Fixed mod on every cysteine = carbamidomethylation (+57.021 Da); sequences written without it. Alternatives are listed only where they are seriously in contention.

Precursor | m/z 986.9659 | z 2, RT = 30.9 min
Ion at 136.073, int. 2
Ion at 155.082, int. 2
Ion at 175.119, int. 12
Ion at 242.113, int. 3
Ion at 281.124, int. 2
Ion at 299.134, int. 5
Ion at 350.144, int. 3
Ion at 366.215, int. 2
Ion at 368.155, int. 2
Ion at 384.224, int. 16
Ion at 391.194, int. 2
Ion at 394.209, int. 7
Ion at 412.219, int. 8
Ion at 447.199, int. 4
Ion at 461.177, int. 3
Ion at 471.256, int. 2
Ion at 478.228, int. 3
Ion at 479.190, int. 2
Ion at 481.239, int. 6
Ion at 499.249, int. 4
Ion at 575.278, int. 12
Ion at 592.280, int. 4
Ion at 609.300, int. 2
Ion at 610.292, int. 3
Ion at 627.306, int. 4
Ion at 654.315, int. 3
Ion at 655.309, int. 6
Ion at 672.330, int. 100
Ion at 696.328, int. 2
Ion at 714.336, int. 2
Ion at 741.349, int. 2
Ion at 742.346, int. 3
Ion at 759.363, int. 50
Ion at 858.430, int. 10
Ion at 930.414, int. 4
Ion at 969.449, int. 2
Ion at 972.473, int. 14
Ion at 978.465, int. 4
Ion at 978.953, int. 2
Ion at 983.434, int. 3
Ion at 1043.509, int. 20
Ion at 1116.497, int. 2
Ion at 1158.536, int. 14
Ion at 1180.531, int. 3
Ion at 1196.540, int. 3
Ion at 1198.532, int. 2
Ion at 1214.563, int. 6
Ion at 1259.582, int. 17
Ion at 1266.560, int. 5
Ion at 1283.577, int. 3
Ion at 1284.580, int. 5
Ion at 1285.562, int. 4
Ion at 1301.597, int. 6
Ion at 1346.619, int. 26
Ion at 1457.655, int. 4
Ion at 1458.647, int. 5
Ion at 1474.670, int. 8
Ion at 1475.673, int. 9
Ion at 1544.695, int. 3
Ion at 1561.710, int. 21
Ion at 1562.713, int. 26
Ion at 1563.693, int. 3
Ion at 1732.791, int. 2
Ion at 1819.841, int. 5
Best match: GPSGLSQSTDANVSPPSTDR - confident
Mods: none; Theoretical neutral mass: 1971.9134 Da; Mass error: +2.0 ppm; Matched intensity: 87%; Cleavages seen: 17 of 19; Species: Sordaria macrospora
Marked peaks: 155.082 [b2], 175.119 [y1], 242.113 [b3], 281.124 [b4-H2O], 299.134 [b4], 384.224 [a5], 391.194 [y3], 394.209 [b5-H2O], 412.219 [b5], 471.256 [a6], 478.228 [y4], 481.239 [b6-H2O], 499.249 [b6], 575.278 [y5], 609.300 [b7-H2O], 627.306 [b7], 654.315 [y6-H2O], 655.309 [y6-NH3], 672.330 [y6], 696.328 [b8-H2O], 714.336 [b8], 741.349 [y7-H2O], 759.363 [y7], 858.430 [y8], 930.414 [b10], 972.473 [y9], 983.434 [b11-H2O], 1043.509 [y10], 1158.536 [y11], 1214.563 [b13], 1259.582 [y12], 1283.577 [b14-H2O], 1284.580 [b14-NH3], 1301.597 [b14], 1346.619 [y13], 1457.655 [y14-NH3], 1458.647 [y14-NH3 iso1], 1474.670 [y14], 1475.673 [y14 iso1], 1561.710 [y15], 1562.713 [y15 iso1]

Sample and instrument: This sample is of Sordaria macrospora origin. The protease here was trypsin.